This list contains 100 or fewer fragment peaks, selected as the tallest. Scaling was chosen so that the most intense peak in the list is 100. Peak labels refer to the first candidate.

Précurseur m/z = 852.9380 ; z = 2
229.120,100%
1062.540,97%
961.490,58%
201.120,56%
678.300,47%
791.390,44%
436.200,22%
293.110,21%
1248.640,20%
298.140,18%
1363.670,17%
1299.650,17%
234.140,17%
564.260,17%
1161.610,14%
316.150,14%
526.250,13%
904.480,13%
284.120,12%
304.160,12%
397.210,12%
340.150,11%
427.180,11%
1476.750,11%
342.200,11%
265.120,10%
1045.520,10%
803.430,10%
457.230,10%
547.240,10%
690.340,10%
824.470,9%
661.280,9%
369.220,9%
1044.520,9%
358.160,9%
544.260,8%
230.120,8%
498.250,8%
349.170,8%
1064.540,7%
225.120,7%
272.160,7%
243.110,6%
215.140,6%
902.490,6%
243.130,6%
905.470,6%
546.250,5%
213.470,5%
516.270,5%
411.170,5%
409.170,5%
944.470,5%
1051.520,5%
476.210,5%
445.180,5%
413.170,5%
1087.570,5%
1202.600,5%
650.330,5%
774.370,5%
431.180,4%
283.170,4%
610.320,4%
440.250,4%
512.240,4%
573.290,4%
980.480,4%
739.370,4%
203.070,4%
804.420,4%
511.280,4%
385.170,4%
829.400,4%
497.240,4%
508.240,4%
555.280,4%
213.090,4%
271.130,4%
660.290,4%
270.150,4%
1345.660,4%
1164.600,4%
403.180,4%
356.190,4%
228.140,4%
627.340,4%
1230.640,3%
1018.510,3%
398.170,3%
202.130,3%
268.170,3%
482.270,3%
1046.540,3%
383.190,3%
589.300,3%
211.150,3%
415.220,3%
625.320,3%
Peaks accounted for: {"b2": 229.120, "y10": 1062.540, "y9": 961.490, "a2": 201.120, "y6": 678.300, "y7": 791.390, "y4": 436.200, "y12": 1248.640, "internal LDS-18": 298.140, "y13": 1363.670, "y5": 564.260, "y11": 1161.610, "internal LDS": 316.150, "b5-18": 526.250, "y8": 904.480, "internal ELD-18": 340.150, "y14": 1476.750, "b3": 342.200, "y10-17": 1045.520, "b4": 457.230, "y5-17": 547.240, "y6-17": 661.280, "y10-18": 1044.520, "internal ELD": 358.160, "b5": 544.260, "y3": 349.170, "internal TGL": 272.160, "internal NQ": 243.110, "y5-18": 546.250, "y9-17": 944.470, "y7-17": 774.370, "y6-18": 660.290, "y13-18": 1345.660, "internal DSVT": 403.180, "internal LNQ": 356.190, "y12-18": 1230.640, "internal LDSV": 415.220, "b6-18": 625.320}
Best hit: VELDSVTGLLNQSDSK - 0.99
Mods: none | Theoretical neutral mass: 1703.8578 Da | Precursor error: +2.2 ppm | Explained intensity: 65% | Backbone bonds with an ion: 12 of 15 | Protein: Myosin-9 (Myh9, Q62812) | Protein's organism: Rattus norvegicus | Specificity: one end was not made by the enzyme | Order not shown by the fragments: V1-E2, D14-K16

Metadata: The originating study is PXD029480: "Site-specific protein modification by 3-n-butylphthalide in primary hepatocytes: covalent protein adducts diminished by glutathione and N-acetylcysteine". Sample source (organism): Rattus norvegicus. The study compares the hepatotoxicity of 3-n-butylphthalide and its major metabolites in primary human and rat hepatocytes, and maps covalent protein adducts formed by the reactive metabolite 3-OH-NBP. It also tests whether glutathione or N-acetylcysteine reduces these adducts. The single deposited run appears to be a control sample from rat hepatocytes. The protease used was trypsin. Recorded on Q Exactive HF-X.